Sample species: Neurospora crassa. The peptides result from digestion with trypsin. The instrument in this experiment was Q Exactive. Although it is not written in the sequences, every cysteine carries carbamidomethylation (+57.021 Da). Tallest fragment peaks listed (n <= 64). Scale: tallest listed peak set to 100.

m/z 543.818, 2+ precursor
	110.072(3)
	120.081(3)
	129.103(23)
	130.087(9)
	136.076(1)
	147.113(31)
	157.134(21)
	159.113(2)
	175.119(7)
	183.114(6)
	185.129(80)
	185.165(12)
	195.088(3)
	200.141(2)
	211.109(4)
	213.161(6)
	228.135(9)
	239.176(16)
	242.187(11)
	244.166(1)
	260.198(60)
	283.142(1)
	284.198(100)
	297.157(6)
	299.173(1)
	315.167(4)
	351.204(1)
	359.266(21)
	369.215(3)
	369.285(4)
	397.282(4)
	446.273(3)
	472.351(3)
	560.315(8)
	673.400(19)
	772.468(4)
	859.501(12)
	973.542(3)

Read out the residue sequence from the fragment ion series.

The precursor appears at m/z 543.818 with charge 2+; its neutral mass is 1085.621 Da.

The y ladder begins at 19.018 (water plus a proton) and is read from the C-terminus:
y1 175.119: +156.101 = R
y(n) 446.273: +271.154 = a stretch that the mass alone does not identify
y(n) 560.315: +114.042 = N
y(n) 673.400: +113.085 = L/I
y(n) 772.468: +99.068 = V
y(n) 859.501: +87.033 = S
y(n) 973.542: +114.041 = N
Whole peptide (MH+) minus the last y ion: 113.09 = L/I

The b-ion series, read from the N-terminus, with a start of 1.007 (one proton):
b2 228.135: +227.128 = a mass that would fit A + R, or L/I + N, or Q + V
b3 315.167: +87.032 = S

Partial sequence: LNSVLN[271.154]R. I and L are not distinguished.

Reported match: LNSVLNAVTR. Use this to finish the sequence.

- AVT: calculated 271.153, observed 271.154
The peptide's calculated mass is 1085.619 Da.

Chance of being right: 0.99
Peak labels: 175.12 [y_1] | 446.27 [y_4] | 560.32 [y_5] | 673.40 [y_6] | 772.47 [y_7] | 859.50 [y_8] | 973.54 [y_9] | 228.14 [b_2] | 315.17 [b_3] | 211.11 [b_2-NH3] | 297.16 [b_3-H2O] | 200.14 [a_2]